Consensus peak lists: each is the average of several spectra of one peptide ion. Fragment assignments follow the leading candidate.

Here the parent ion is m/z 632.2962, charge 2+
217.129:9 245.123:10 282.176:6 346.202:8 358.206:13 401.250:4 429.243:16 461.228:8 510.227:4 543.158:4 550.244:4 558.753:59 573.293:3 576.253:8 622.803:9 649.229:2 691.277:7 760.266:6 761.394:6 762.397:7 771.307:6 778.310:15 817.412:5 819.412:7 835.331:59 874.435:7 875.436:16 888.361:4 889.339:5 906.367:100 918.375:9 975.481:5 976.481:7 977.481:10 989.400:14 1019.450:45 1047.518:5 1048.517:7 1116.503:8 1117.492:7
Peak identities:
346.202: y3
461.228: y4
576.253: y5
691.277: y6
778.310: y7
835.331: y8
906.367: y9
1019.450: y10
510.227: y10²⁺
1116.503: y11
558.753: y11²⁺
245.123: b2
358.206: b3
429.243: b4
573.293: b6
918.375: b9
989.400: b10
888.361: y9-H2O
889.339: y9-NH3
550.244: y11-NH3²⁺
217.129: a2
401.250: a4
282.176: int(PIA)
1117.492: y11+i
Leading candidate: FPIAGSDDDAQK
Estimated confidence: 0.99
PTMs: none; Elemental formula: C54H82N14O21; Explained intensity: 79%; Bonds covered: 10 of 11; Order not fixed by the main ion series: Q11-K12

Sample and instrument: The sample was prepared from Zea mays. The peptide ions were fragmented by CID.